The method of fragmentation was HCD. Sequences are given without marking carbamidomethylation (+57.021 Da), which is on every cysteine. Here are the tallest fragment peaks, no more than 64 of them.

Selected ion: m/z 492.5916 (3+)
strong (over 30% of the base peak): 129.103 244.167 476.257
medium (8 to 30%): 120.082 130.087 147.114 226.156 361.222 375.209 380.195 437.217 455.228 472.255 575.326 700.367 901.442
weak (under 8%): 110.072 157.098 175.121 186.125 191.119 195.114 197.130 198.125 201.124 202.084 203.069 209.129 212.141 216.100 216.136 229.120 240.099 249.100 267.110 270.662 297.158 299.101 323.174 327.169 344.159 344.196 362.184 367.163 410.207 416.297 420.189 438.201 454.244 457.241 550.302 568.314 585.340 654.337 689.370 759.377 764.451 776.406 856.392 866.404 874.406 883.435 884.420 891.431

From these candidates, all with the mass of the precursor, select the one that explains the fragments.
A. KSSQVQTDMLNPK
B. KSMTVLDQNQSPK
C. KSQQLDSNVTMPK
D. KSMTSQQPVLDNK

C

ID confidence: high
Assignments:
- y2, 244.167
- y4, 476.257
- y1-H2O, 129.103
- y2-H2O, 226.156
- y7-NH3++, 380.195
- b4-NH3, 455.228
- y3, 375.209
- y1, 147.114
- b4, 472.255
- y5, 575.326
- b6, 700.367
- y8-H2O++, 437.217
- b8, 901.442
- y1-NH3, 130.087
- y7, 776.406
- b5, 585.340
- internal SN, 202.084
- b8-NH3, 884.420
- internal LD, 229.120
- internal SQ, 216.100
- b2, 216.136
- b5-NH3, 568.314
- y8-NH3, 874.406
- b3, 344.196
- y6, 689.370
- b8-H2O, 883.435
- y7-NH3, 759.377
- b3-NH3, 327.169
- internal SQQ, 344.159
- y8, 891.431
- internal DS, 203.069
- internal SQQL, 457.241
- internal VT, 201.124
- b2-H2O, 198.125
- b4-H2O, 454.244